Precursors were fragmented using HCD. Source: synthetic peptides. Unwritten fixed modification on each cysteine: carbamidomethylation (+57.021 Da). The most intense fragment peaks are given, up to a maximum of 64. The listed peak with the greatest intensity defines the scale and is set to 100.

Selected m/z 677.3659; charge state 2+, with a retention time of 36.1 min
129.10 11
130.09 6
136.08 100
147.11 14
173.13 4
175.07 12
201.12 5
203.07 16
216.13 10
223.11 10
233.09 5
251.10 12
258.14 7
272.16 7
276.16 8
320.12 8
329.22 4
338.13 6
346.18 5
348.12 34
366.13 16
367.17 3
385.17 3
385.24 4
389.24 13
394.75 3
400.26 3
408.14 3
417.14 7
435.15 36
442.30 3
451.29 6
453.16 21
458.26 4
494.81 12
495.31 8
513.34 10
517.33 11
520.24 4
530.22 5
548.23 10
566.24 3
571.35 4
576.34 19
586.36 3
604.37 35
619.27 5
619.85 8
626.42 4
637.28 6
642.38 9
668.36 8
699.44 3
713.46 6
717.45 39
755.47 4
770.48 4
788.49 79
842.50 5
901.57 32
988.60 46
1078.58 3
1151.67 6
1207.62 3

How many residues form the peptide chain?
It has 12 residues.

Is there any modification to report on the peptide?
Negative.

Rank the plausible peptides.
DSYSLALSKLEK 99%

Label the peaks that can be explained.
147.11 -> y_1, 276.16 -> y_2, 389.24 -> y_3, 517.33 -> y_4, 604.37 -> y_5, 717.45 -> y_6, 788.49 -> y_7, 394.75 -> y_7^2, 901.57 -> y_8, 451.29 -> y_8^2, 988.60 -> y_9, 494.81 -> y_9^2, 1151.67 -> y_10, 576.34 -> y_10^2, 619.85 -> y_11^2, 203.07 -> b_2, 366.13 -> b_3, 453.16 -> b_4, 566.24 -> b_5, 637.28 -> b_6, 1078.58 -> b_10, 1207.62 -> b_11, 129.10 -> y_1-H2O, 130.09 -> y_1-NH3, 258.14 -> y_2-H2O, 586.36 -> y_5-H2O, 699.44 -> y_6-H2O, 770.48 -> y_7-H2O, 348.12 -> b_3-H2O, 435.15 -> b_4-H2O, 548.23 -> b_5-H2O, 619.27 -> b_6-H2O, 175.07 -> a_2, 338.13 -> a_3, 668.36 -> precursor-H2O^2, 173.13 -> int. SL-CO, 201.12 -> int. SL, 216.13 -> int. SK, 223.11 -> int. SY-CO, 233.09 -> int. SY-H2O, 251.10 -> int. SY, 272.16 -> int. SLA, 329.22 -> int. LSK, 385.24 -> int. SLAL, 400.26 -> int. ALSK, 442.30 -> int. LSKL, 458.26 -> int. SKLE, 136.08 -> immonium Y